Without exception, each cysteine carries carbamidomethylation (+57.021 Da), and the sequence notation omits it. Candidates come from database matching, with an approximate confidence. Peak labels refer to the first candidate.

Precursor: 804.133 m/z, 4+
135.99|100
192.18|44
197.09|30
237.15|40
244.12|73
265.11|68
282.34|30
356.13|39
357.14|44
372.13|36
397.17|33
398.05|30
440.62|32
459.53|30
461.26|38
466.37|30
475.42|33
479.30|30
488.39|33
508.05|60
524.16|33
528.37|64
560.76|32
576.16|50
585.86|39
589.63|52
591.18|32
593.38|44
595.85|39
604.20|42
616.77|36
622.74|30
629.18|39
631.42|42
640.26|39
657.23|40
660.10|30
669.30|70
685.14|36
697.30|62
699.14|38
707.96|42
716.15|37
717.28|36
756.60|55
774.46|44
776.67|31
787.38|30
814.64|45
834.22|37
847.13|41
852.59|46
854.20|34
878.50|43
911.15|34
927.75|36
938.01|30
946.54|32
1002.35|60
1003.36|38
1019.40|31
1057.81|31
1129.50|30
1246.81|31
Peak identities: 475.42 is y4 | 1002.35 is y9 | 1246.81 is y22++ | 265.11 is b2 | 508.05 is b4 | 356.13 is y3-H2O | 1129.50 is y11-NH3 | 237.15 is a2 | 135.99 is imm(Y) | 1003.36 is y9 isotope
Candidate: YTDQITEYNNNRIENAQGSGNNQNTQVK, probability 90%
Modified residues: none
Calculated mass: 3212.4719 Da
Matched intensity: 19%
Bond coverage: 5 of 27
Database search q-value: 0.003
Neutral mass: 3212.503 Da

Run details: Taxonomy: Saccharomyces cerevisiae. Enzyme: trypsin. The mass spectrometer used for acquisition was Orbitrap Fusion Lumos. Fragment m/z values are accurate only to about 0.5.